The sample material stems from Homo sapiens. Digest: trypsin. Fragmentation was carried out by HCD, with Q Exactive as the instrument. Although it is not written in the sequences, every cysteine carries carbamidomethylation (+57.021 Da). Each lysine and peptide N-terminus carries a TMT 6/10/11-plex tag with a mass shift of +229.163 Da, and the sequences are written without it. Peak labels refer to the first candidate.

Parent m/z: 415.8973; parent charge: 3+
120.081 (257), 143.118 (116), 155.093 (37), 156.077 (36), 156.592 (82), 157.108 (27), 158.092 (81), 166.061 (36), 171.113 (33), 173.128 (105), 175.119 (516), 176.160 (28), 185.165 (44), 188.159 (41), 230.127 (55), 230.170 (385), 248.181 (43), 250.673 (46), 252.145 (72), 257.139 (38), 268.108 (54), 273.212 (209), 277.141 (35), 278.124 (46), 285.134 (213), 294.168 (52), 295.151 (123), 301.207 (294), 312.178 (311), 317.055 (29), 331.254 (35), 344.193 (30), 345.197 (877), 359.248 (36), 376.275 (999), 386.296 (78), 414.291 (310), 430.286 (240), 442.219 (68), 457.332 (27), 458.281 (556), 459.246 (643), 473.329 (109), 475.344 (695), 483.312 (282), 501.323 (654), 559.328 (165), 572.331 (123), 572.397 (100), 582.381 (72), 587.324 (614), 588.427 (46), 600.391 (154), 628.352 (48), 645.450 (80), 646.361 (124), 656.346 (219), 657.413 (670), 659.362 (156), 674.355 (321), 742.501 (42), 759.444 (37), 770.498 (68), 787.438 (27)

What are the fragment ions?
m/z 175.119: y1 +R
m/z 312.178: y2 +H
m/z 156.592: y2^2
m/z 459.246: y3 +F
m/z 230.127: y3^2
m/z 572.331: y4 +L
m/z 659.362: y5 +S
m/z 345.197: b1 +D
m/z 458.281: b2 +L
m/z 587.324: b3 +E
m/z 674.355: b4 +S
m/z 787.438: b5 +L
m/z 157.108: y1-H2O
m/z 158.092: y1-NH3
m/z 294.168: y2-H2O
m/z 295.151: y2-NH3
m/z 442.219: y3-NH3
m/z 656.346: b4-H2O
m/z 430.286: a2
m/z 559.328: a3
m/z 646.361: a4
m/z 759.444: a5
m/z 257.139: int(FH-CO)
m/z 285.134: int(FH)
m/z 120.081: F immonium
m/z 230.170: cleaved tag

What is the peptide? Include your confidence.
DLESLFHR
Confidence: 0.99
Close rivals: nothing close

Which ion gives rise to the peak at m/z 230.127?
mz=230.127; ion=y3^2; description=the last 3 residues (FHR), charge 2+

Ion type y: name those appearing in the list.
y1, y2, y3, y4 and y5.

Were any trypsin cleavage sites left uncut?
No, none.

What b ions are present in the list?
b1, b2, b3, b4 and b5.